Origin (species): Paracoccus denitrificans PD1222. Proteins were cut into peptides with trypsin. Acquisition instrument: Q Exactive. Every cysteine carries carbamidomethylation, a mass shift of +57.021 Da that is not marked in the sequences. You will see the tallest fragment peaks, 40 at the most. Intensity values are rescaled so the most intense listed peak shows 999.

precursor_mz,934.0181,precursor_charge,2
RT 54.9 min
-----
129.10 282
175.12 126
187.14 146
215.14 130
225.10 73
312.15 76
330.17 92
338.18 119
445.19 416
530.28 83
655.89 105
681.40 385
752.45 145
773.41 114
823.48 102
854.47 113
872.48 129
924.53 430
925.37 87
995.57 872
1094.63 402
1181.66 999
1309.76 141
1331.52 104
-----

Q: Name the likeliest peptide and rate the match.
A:
#1 TLDDLKSVATAAPAAAPVR (99%)

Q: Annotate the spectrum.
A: 175.12 is y1; 681.40 is y7; 752.45 is y8; 823.48 is y9; 924.53 is y10; 995.57 is y11; 1094.63 is y12; 1181.66 is y13; 1309.76 is y14; 215.14 is b2; 330.17 is b3; 445.19 is b4; 773.41 is b7; 872.48 is b8; 312.15 is b3-H2O; 187.14 is a2

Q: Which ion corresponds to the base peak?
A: The m/z 1181.66 peak is y13, meaning the last 13 residues (SVATAAPAAAPVR), charge 1+.